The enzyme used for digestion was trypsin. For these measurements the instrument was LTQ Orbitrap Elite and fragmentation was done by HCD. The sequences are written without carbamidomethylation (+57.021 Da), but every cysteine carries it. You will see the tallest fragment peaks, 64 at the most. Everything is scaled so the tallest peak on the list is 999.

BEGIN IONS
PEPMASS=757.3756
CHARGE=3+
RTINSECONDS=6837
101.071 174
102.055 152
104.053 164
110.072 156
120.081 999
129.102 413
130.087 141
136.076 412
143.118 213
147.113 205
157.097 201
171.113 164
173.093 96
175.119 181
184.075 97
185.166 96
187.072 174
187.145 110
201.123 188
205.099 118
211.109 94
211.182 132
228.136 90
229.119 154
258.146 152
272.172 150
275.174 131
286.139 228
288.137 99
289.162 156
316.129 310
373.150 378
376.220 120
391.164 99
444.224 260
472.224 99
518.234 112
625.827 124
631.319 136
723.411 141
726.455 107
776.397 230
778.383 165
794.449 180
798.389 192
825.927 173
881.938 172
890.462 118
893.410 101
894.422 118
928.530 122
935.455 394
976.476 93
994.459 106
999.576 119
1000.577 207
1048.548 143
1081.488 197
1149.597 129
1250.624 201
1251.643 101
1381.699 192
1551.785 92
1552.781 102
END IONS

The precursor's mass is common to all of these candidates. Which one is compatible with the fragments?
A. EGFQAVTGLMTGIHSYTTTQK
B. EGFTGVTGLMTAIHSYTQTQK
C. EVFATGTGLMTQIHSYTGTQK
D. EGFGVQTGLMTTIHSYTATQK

Choice D (EGFGVQTGLMTTIHSYTATQK). Match counts for b and y ions: 4 for A, 4 for B, 4 for C and 14 for D.

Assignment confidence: very high
Fragment ions:
ion	m/z
y(1)	147.11
y(2)	275.17
y(3)	376.22
y(7)	798.39
y(8)	935.46
y(9)	1048.55
y(10)	1149.60
y(11)	1250.62
y(11)^2	625.83
y(12)	1381.70
y(14)	1551.79
y(14)^2	776.40
b(2)	187.07
b(4)	391.16
y(1)-H2O	129.10
y(1)-NH3	130.09
y(2)-NH3	258.15
y(16)-H2O^2	881.94
b(3)-H2O	316.13
b(4)-H2O	373.15
b(5)-H2O	472.22
a(1)	102.06
internal GL-CO	143.12
internal GV	157.10
internal GL	171.11
internal TA	173.09
internal GF	205.10
internal VQ	228.14
Imm-Q	101.07
Imm-M	104.05
Imm-H	110.07
Imm-F	120.08
Imm-Y	136.08
y(14) iso1	1552.78